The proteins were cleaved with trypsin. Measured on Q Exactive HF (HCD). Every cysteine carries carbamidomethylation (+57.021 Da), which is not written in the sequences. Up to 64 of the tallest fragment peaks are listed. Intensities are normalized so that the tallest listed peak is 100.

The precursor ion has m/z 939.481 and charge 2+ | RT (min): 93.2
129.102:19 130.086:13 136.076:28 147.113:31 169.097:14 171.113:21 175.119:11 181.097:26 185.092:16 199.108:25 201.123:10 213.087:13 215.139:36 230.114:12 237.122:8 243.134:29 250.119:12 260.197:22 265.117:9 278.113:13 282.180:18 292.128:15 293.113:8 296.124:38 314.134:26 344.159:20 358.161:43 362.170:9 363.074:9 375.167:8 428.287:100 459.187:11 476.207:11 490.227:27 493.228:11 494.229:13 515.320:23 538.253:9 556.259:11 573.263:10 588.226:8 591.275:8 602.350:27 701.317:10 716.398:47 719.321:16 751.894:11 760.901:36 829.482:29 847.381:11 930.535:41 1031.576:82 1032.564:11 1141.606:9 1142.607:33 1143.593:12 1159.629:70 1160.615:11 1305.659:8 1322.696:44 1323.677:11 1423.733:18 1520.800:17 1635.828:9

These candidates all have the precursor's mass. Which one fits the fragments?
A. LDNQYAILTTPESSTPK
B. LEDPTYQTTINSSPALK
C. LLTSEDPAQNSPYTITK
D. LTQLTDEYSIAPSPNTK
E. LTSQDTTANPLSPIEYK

B

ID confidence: secure
Annotation:
mz,ion
129.102,y1-H2O
130.086,y1-NH3
136.076,immonium Y
147.113,y1
169.097,internal-PA
171.113,internal-PT-CO
181.097,internal-PT-H2O
185.092,internal-SP
199.108,internal-PT
213.087,internal-DP
215.139,a2
230.114,internal-QT
237.122,internal-TY-CO
243.134,b2
260.197,y2
265.117,internal-TY
282.180,internal-PAL
292.128,internal-YQ
296.124,internal-DPT-H2O
314.134,internal-DPT
344.159,internal-PTY-H2O
358.161,b3
362.170,internal-PTY
428.287,y4
490.227,internal-PTYQ
494.229,internal-TYQT
515.320,y5
538.253,b5-H2O
556.259,b5
591.275,internal-PTYQT
602.350,y6
701.317,b6-H2O
716.398,y7
719.321,b6
751.894,y14-H2O++
760.901,y14++
829.482,y8
847.381,b7
930.535,y9
1031.576,y10
1141.606,y11-H2O
1142.607,y11-NH3
1159.629,y11
1305.659,y12-NH3
1322.696,y12
1423.733,y13
1520.800,y14
1635.828,y15